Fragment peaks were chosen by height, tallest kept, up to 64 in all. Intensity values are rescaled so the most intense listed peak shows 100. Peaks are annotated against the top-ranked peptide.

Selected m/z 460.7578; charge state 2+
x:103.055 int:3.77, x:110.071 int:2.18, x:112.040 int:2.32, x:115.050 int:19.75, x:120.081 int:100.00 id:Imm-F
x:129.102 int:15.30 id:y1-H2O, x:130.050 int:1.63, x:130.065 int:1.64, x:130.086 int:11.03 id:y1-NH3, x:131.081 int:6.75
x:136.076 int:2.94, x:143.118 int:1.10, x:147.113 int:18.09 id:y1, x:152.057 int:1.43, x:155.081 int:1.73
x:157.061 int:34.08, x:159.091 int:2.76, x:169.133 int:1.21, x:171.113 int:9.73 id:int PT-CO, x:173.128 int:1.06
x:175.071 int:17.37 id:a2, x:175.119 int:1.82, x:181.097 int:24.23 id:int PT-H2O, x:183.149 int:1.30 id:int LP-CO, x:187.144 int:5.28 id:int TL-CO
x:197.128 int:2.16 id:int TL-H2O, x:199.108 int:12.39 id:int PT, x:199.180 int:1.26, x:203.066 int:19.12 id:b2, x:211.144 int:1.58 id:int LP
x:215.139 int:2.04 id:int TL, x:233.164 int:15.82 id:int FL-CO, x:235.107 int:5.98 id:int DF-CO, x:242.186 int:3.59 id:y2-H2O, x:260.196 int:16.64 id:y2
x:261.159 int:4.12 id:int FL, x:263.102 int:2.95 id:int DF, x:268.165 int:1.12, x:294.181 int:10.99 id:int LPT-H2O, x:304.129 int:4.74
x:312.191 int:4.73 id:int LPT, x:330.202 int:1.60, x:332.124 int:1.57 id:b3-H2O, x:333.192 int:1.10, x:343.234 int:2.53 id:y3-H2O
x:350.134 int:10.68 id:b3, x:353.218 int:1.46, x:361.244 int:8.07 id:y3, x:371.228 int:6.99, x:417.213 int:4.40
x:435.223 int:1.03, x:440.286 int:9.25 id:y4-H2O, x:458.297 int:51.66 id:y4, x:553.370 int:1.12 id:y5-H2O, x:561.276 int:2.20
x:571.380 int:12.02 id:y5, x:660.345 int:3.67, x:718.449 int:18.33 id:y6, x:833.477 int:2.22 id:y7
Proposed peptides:
1) SDFLPTLK: tentative
2) SDLFPTIK: doubtful
Precursor neutral mass: 919.501 Da

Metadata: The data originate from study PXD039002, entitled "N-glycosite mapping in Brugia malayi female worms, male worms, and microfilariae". The origin of the sample is Brugia malayi. Recorded for this sample: material: microfilariae; time: microfilariae; treatment: PNGase F deglycosylation in 18O water; extract: total tryptic peptides (no enrichment). The protein sample was treated with trypsin for digestion. Instrument = Q Exactive; fragmentation = HCD.